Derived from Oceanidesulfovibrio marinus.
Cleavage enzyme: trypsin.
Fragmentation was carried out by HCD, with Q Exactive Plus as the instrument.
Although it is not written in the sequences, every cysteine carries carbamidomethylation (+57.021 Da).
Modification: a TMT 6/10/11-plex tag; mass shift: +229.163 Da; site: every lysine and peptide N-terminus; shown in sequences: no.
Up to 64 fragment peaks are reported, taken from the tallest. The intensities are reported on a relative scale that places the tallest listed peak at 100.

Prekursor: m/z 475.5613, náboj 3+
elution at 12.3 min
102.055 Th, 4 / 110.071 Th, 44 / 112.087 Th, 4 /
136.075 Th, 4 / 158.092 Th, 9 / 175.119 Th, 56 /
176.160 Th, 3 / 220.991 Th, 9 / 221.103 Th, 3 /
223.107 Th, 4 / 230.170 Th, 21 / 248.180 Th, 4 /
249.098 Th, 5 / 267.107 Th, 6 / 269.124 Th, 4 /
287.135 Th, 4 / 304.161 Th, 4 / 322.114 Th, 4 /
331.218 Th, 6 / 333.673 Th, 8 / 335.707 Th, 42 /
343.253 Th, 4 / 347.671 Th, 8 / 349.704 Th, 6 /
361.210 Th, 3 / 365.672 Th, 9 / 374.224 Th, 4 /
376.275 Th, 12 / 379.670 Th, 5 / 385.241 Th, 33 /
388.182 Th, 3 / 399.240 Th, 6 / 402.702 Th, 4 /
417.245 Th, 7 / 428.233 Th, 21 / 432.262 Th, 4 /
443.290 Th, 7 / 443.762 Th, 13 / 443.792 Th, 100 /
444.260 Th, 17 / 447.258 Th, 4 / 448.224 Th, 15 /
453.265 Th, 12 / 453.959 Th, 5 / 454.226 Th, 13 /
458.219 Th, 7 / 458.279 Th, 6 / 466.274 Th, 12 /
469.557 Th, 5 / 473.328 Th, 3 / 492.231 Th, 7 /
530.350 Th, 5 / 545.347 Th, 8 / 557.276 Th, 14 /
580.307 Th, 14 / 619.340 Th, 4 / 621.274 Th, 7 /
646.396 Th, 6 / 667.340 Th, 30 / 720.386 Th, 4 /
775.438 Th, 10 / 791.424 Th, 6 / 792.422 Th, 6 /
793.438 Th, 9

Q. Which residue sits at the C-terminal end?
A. R (arginine).

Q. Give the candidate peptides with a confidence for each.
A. M(+15.99)DEHSYLER (almost certain)

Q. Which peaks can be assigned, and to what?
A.
- 175.119: y1
- 110.071: H immonium
- 667.340: y5
- 428.233: b2-CH4SO
- 230.170: tag ion
- 580.307: y4
- 557.276: b3-CH4SO
- 454.226: p-CH4SO+++
- 158.092: y1-NH3
- 492.231: b2
- 417.245: y3
- 621.274: b3
- 458.219: y7-H2O++
- 469.557: p-H2O+++
- 379.670: b4++
- 287.135: y2-NH3
- 304.161: y2
- 102.055: E immonium
- 402.702: y6++
- 112.087: R-NH3 immonium
- 136.075: Y immonium

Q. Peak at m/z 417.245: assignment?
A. m/z 417.245 corresponds to y3, i.e. the last 3 residues (LER), charge 1+.